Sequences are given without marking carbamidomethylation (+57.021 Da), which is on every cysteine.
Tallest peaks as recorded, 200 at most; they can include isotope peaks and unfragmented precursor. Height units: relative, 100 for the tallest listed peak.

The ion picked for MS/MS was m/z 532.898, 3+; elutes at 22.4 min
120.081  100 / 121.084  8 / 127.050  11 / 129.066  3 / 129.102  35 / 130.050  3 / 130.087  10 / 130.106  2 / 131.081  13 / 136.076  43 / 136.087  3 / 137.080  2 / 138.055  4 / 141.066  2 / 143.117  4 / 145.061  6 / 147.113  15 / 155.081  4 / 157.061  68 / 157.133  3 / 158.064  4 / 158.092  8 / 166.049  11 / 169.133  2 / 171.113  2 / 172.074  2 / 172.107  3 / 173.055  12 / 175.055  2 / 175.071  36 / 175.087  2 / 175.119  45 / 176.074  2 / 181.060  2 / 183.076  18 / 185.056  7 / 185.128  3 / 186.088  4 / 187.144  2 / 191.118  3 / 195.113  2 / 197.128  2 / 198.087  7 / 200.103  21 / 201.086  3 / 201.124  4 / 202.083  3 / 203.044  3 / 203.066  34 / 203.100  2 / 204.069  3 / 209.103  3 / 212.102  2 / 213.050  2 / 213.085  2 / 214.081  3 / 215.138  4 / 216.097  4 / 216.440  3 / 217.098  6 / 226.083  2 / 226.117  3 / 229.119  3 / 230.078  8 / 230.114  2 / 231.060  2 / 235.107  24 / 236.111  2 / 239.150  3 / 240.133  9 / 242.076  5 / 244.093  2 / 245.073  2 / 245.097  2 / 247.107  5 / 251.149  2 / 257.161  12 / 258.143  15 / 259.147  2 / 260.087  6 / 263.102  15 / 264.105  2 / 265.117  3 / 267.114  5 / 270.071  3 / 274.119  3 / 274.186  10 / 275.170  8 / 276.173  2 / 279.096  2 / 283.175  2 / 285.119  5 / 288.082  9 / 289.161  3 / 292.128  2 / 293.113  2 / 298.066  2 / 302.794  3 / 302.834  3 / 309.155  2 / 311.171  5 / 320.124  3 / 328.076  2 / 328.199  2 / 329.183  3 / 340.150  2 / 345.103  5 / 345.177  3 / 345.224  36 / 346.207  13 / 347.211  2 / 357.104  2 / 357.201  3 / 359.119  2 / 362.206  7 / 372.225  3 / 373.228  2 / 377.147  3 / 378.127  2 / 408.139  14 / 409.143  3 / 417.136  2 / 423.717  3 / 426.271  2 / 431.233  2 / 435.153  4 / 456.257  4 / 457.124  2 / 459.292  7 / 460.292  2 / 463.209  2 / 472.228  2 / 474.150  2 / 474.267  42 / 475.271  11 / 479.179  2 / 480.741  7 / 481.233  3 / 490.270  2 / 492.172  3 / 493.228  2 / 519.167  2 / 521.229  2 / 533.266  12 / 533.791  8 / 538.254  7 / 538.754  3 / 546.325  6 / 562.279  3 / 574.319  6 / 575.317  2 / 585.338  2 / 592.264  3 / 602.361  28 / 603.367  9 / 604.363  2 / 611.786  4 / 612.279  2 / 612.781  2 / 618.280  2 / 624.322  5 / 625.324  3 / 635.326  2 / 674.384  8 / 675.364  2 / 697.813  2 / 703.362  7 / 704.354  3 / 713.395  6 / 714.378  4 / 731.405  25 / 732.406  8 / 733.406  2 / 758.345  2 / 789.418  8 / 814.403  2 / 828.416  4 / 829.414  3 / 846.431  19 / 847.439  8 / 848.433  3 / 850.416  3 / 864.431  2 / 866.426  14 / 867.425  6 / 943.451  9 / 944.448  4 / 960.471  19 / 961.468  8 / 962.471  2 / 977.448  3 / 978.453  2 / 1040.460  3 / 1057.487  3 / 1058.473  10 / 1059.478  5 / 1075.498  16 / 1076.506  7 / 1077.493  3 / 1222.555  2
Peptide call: SDGDFDNDEKEAVR (99%)
Modifications: none; Molecular formula: C64H97N19O29; Explained intensity: 56%; Bond coverage: 12 of 13; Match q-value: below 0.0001; From protein: Tellurite resistance protein (terB, B4EW74); Organism: Proteus mirabilis; Order taken from the database: S1-D2
What each peak is: 175.119 (y1) | 274.186 (y2) | 345.224 (y3) | 474.267 (y4) | 602.361 (y5) | 731.405 (y6) | 846.431 (y7) | 423.717 (y7++) | 960.471 (y8) | 480.741 (y8++) | 1075.498 (y9) | 538.254 (y9++) | 611.786 (y10++) | 697.813 (y12++) | 203.066 (b2) | 260.087 (b3) | 158.092 (y1-NH3) | 257.161 (y2-NH3) | 328.199 (y3-NH3) | 456.257 (y4-H2O) | 585.338 (y5-NH3) | 713.395 (y6-H2O) | 714.378 (y6-NH3) | 357.201 (y6-H2O++) | 828.416 (y7-H2O) | 943.451 (y8-NH3) | 472.228 (y8-NH3++) | 1057.487 (y9-H2O) | 1058.473 (y9-NH3) | 185.056 (b2-H2O) | 242.076 (b3-H2O) | 357.104 (b4-H2O) | 175.071 (a2) | 143.117 (internal AV-CO) | 145.061 (internal DG-CO) | 171.113 (internal AV) | 173.055 (internal DG) | 183.076 (internal EA-H2O) | 201.086 (internal EA) | 202.083 (internal DN-CO) | 230.078 (internal DN) | 235.107 (internal DF-CO) | 240.133 (internal EK-H2O) | 258.143 (internal EK) | 263.102 (internal DF) | 288.082 (internal DGD) | 311.171 (internal KEA-H2O) | 320.124 (internal GDF) | 329.183 (internal KEA) | 345.103 (internal DND) | 359.119 (internal NDE) | 377.147 (internal FDN) | 378.127 (internal DFD) | 435.153 (internal DGDF) | 474.150 (internal DNDE) | 492.172 (internal DFDN) | 120.081 (imm(F)) | 121.084 (imm(F) isotope) | 176.074 (a2 isotope) | 204.069 (b2 isotope) | 236.111 (internal DF-CO isotope) | 259.147 (internal EK isotope) | 264.105 (internal DF isotope) | 475.271 (y4 isotope) | 538.754 (y9++ isotope) | 603.367 (y5 isotope) | 732.406 (y6 isotope) | 733.406 (y6 2nd isotope) | 829.414 (y7-H2O isotope) | 847.439 (y7 isotope) | 944.448 (y8-NH3 isotope) | 961.468 (y8 isotope) | 962.471 (y8 2nd isotope) | 1059.478 (y9-NH3 isotope) | 1076.506 (y9 isotope)
Probable second peptide in the scan: AQYEDIAQK [z=2] - 147.113 (y1) | 200.103 (b2) | 275.170 (y2) | 346.207 (y3) | 459.292 (y4) | 574.319 (y5) | 703.362 (y6) | 866.426 (y7)

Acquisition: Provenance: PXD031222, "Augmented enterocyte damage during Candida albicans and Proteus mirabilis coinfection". Organisms in this study: Candida albicans and Proteus mirabilis HI4320. Digestion protease: trypsin. Acquired on Q Exactive HF.